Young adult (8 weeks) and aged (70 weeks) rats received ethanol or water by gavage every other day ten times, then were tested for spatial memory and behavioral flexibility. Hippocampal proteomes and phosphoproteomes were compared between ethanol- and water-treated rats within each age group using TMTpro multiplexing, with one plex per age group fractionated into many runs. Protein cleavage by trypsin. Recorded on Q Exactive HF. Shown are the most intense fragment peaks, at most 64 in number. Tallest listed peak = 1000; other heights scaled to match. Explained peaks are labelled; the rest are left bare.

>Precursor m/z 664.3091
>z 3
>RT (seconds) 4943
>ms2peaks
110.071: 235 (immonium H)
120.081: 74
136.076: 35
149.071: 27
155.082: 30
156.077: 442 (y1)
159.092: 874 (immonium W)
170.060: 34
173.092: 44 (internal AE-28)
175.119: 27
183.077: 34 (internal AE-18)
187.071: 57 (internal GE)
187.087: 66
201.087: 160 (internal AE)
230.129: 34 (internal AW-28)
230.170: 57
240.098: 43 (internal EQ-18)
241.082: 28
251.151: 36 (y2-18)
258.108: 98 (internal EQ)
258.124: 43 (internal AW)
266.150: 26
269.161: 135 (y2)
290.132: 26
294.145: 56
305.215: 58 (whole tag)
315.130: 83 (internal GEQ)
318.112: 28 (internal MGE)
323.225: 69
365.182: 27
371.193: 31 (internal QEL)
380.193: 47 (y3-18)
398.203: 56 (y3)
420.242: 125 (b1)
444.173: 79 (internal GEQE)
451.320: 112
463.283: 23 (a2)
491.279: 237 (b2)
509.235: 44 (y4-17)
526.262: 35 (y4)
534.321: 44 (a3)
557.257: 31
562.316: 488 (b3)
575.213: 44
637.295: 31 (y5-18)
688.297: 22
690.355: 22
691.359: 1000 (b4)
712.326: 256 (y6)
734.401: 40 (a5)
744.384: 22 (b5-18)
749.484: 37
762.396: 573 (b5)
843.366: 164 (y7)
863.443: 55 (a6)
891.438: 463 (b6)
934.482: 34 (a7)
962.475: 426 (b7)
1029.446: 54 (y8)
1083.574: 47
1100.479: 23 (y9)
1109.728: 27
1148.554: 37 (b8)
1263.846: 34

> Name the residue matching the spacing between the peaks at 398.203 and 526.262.
The gap comes to 128.059. The residue that fits is glutamine (Q), residue mass 128.059.

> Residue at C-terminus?
The residue is histidine (H).

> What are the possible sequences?
(+304.21)-DAAEAEAWMGEQELH
Confidence in the match: confident

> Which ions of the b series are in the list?
b1, b2, b3, b4, b5, b6, b7 and b8.